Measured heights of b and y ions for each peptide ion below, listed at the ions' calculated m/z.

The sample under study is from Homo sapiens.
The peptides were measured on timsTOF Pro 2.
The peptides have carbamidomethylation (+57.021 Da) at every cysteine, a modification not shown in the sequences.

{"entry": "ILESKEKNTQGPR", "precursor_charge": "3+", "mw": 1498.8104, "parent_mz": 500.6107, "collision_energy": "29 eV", "mz_array": [227.175,329.193,457.252,465.244,522.290,529.291,558.299,572.807,637.328,672.342,693.870,700.388,800.437,929.480], "intensity_array": [0.49,0.69,1.00,0.45,0.12,0.68,0.39,0.44,0.39,0.31,0.77,0.19,0.44,0.57], "ann": ["b2","y3","y4","y8^2","b9^2","y9^2","y5","y10^2","y11^2","y6","y12^2","b6","y7","y8"]}

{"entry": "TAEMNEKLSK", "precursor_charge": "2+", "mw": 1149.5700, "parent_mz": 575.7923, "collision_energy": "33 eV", "mz_array": [302.135,347.229,475.324,604.366,718.409,849.450,917.440,978.492,1004.472,1049.530], "intensity_array": [0.71,1.00,0.51,0.18,0.80,0.80,0.48,0.43,0.18,0.16], "ann": ["b3","y3","y4","y5","y6","y7","b8","y8","b9","y9"]}

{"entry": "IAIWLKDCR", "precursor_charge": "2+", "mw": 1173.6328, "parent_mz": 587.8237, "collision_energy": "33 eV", "mz_array": [298.213,335.150,450.177,484.292,578.271,597.376,691.356,877.435,990.519,1061.556], "intensity_array": [0.12,1.00,0.19,0.15,0.34,0.18,0.37,0.30,0.04,0.16], "ann": ["b3","y2","y3","b4","y4","b5","y5","y6","y7","y8"]}

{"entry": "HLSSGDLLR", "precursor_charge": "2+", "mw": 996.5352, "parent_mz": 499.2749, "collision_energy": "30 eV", "mz_array": [251.150,401.287,516.314,573.336,597.263,660.367,710.347,747.400,860.484], "intensity_array": [0.83,0.82,0.10,0.30,1.00,0.46,0.10,0.93,0.99], "ann": ["b2","y3","y4","y5","b6","y6","b7","y7","y8"]}

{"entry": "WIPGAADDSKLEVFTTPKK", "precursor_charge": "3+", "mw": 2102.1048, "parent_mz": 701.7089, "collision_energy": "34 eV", "mz_array": [300.171,372.261,454.245,473.308,521.254,531.813,574.356,596.319,639.377,642.317,721.424,754.404,789.922,820.493,825.441,853.952,866.433,902.478,949.535,1062.619,1392.773,1507.800], "intensity_array": [0.35,0.50,0.27,0.15,0.15,0.10,0.07,0.19,0.16,0.26,0.15,0.37,0.26,0.34,0.50,0.26,0.17,1.00,0.29,0.29,0.23,0.24], "ann": ["b2","y3","b4","y4","b10^2","y9^2","y5","b6","y11^2","b12^2","y6","y13^2","y14^2","y7","y15^2","y16^2","b16^2","y17^2","y8","y9","y12","y13"]}

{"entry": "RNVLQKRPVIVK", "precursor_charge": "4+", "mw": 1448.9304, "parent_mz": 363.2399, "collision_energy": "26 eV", "mz_array": [246.181,271.151,370.220,370.232,420.295,448.283,458.334,483.304,546.343,611.362,647.422,711.488,739.457,839.583,992.611], "intensity_array": [0.25,0.75,0.80,0.21,0.18,0.61,0.35,1.00,0.33,0.37,0.08,0.09,0.54,0.41,0.32], "ann": ["y2","b2","b3","b6^2","y7^2","b7^2","y4","b4","b9^2","b5","y11^2","y6","b6","y7","b8"]}

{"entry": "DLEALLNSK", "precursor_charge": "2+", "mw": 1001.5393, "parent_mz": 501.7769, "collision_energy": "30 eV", "mz_array": [229.118,234.145,348.188,358.161,429.198,461.272,542.282,574.356,645.393,774.436], "intensity_array": [1.00,0.91,0.80,0.29,0.50,0.74,0.61,0.76,0.77,0.44], "ann": ["b2","y2","y3","b3","b4","y4","b5","y5","y6","y7"]}

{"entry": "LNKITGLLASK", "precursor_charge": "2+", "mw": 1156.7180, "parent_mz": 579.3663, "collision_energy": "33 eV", "mz_array": [228.134,305.182,356.229,418.266,469.313,531.350,588.372,627.382,689.419,802.503,930.598,1044.641], "intensity_array": [0.42,1.00,0.22,0.16,0.36,0.58,0.53,0.41,0.81,0.84,0.58,0.33], "ann": ["b2","y3","b3","y4","b4","y5","y6","b6","y7","y8","y9","y10"]}

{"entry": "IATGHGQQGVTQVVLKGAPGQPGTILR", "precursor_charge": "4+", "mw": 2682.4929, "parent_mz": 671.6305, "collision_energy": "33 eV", "mz_array": [328.708,397.201,401.287,425.712,475.246,480.257,502.335,537.278,559.356,589.799,597.851,639.333,654.393,656.409,665.337,703.928,745.410,753.462,793.395,817.491,850.417,868.015,873.487,938.542,949.485,950.524,1014.553,1050.533,1066.600,1102.629,1194.695,1277.660,1307.779,1376.728,1489.812], "intensity_array": [0.47,0.23,0.80,0.38,0.41,0.58,0.29,0.35,0.49,0.61,0.55,0.57,1.00,0.89,0.13,0.52,0.22,0.24,0.33,0.62,0.42,0.51,0.22,0.29,0.32,0.11,0.55,0.26,0.25,0.61,0.42,0.24,0.29,0.12,0.11], "ann": ["y6^2","b8^2","y3","b9^2","b10^2","b5","y4","b6","y5","b12^2","y12^2","b13^2","y13^2","y6","b7","y14^2","b15^2","y15^2","b8","y16^2","b9","y17^2","b18^2","y9","b10","b20^2","b21^2","b11","y11","y22^2","y12","b13","y13","b14","b15"]}

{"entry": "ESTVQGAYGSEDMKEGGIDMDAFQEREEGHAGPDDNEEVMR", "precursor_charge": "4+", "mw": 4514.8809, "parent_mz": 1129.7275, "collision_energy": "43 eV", "mz_array": [545.257,616.764,663.313,673.315,777.356,893.400,1369.580,1452.612], "intensity_array": [1.00,0.68,0.12,0.42,0.51,0.56,0.14,0.15], "ann": ["b5","y11^2","y5","b7","y6","b9","y12","y26^2"]}

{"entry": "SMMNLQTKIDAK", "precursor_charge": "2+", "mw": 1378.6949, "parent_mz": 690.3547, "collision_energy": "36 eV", "mz_array": [218.150,219.080,333.177,350.120,446.261,464.163,574.356,577.247,675.404,705.306,803.462,916.546,1030.589,1047.533,1161.630,1162.559,1233.597], "intensity_array": [0.43,0.67,0.58,0.84,0.93,0.23,1.00,0.38,0.40,0.12,0.27,0.44,0.24,0.11,0.47,0.41,0.37], "ann": ["y2","b2","y3","b3","y4","b4","y5","b5","y6","b6","y7","y8","y9","b9","y10","b10","b11"]}

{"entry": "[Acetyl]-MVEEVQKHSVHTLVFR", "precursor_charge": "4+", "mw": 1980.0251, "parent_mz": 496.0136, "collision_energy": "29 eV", "mz_array": [322.187,386.727,421.256,479.777,534.340,548.307,612.354,630.280,635.388,725.917,772.446,871.515,958.547,1095.606], "intensity_array": [0.61,1.00,0.15,0.70,0.92,0.33,0.18,0.17,0.88,0.15,1.00,0.80,0.55,0.56], "ann": ["y2","y6^2","y3","y8^2","y4","y9^2","y10^2","b5","y5","y12^2","y6","y7","y8","y9"]}